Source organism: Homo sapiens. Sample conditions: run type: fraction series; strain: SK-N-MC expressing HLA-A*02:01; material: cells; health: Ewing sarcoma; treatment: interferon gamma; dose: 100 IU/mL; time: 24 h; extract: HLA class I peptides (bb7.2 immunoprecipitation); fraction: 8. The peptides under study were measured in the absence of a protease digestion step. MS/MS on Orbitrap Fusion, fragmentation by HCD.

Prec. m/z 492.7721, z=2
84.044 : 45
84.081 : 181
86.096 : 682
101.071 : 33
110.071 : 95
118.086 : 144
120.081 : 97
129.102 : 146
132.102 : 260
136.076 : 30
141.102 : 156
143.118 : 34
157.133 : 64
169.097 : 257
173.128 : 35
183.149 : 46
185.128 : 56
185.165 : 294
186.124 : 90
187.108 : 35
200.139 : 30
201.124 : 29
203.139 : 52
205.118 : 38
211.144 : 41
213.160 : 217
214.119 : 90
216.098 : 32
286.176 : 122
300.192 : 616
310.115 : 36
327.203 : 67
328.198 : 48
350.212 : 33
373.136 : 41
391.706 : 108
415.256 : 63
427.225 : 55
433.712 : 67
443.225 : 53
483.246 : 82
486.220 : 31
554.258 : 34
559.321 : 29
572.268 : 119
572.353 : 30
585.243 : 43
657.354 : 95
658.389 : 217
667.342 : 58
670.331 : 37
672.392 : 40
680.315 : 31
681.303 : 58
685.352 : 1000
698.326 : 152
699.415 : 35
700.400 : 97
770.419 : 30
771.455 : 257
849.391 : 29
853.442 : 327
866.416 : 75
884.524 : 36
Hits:
1. KAQDEIPAL	near certain, 99%
Calculated monoisotopic mass: 983.5288 Da
Precursor mass error: +0.9 ppm
Backbone bonds with an ion: 7 of 8
Neutral mass: 983.530 Da
Residues the ladder does not order: K1-A2
Fragment annotation:
84.044 : 45 Imm-E-H2O
84.081 : 181 Imm-K-NH3
86.096 : 682 Imm-L/I
101.071 : 33 Imm-Q
110.071 : 95 ?
118.086 : 144 ?
120.081 : 97 ?
129.102 : 146 ?
132.102 : 260 y1
136.076 : 30 ?
141.102 : 156 PA-CO internal
143.118 : 34 ?
157.133 : 64 ?
169.097 : 257 PA internal
173.128 : 35 ?
183.149 : 46 IP-CO internal
185.128 : 56 y2-H2O
185.165 : 294 ?
186.124 : 90 ?
187.108 : 35 ?
200.139 : 30 b2
201.124 : 29 ?
203.139 : 52 y2
205.118 : 38 ?
211.144 : 41 IP internal
213.160 : 217 ?
214.119 : 90 ?
216.098 : 32 ?
286.176 : 122 ?
300.192 : 616 y3
310.115 : 36 ?
327.203 : 67 ?
328.198 : 48 b3
350.212 : 33 ?
373.136 : 41 QDE internal
391.706 : 108 b7++
415.256 : 63 ?
427.225 : 55 b8++
433.712 : 67 ?
443.225 : 53 b4
483.246 : 82 ?
486.220 : 31 QDEI internal
554.258 : 34 b5-H2O
559.321 : 29 ?
572.268 : 119 b5
572.353 : 30 ?
585.243 : 43 ?
657.354 : 95 a6
658.389 : 217 ?
667.342 : 58 b6-H2O
670.331 : 37 ?
672.392 : 40 ?
680.315 : 31 ?
681.303 : 58 ?
685.352 : 1000 b6
698.326 : 152 ?
699.415 : 35 ?
700.400 : 97 ?
770.419 : 30 ?
771.455 : 257 ?
849.391 : 29 ?
853.442 : 327 b8
866.416 : 75 ?
884.524 : 36 ?